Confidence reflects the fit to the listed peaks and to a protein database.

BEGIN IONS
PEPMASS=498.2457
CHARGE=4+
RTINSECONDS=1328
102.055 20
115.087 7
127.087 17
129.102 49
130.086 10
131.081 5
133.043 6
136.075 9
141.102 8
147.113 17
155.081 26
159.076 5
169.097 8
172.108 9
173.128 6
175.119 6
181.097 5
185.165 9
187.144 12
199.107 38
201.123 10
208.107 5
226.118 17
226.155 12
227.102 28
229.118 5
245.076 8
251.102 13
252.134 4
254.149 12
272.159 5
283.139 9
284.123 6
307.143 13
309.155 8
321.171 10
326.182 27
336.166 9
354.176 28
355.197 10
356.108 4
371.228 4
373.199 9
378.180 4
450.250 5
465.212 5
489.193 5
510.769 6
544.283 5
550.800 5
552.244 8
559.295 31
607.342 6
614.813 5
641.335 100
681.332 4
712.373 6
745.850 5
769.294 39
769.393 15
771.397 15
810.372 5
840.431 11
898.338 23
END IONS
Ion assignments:
147.11  y1 +K
510.77  y9++
559.30  y10++ +P
373.20  y10+++
681.33  y12++ +DE
745.85  y13++ +E
810.37  y14++ +E
159.08  b2 +AS
272.16  b3 +L
371.23  b4 +V
129.10  y1-H2O
130.09  y1-NH3
614.81  y11-H2O++
254.15  b3-H2O
131.08  a2
102.06  E immonium
Assignment: ASLVEEDEPAEKENSSKK (confidence 0.90)
Formula: C82H136N22O35; Share of listed intensity explained: 23%; Bonds covered: 8 of 17; Source protein: CCAAT/enhancer-binding protein zeta (CEBPZ, Q03701)

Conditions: Species sampled: Homo sapiens. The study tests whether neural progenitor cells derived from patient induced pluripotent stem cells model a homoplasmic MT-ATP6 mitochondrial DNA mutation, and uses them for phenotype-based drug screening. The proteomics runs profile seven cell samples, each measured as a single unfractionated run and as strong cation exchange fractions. Conditions of this sample: method: strong cation exchange fractionation; extract: strong cation exchange peptide fraction; fraction: SCX fraction 4. Enzyme: trypsin. Fragmentation method: HCD.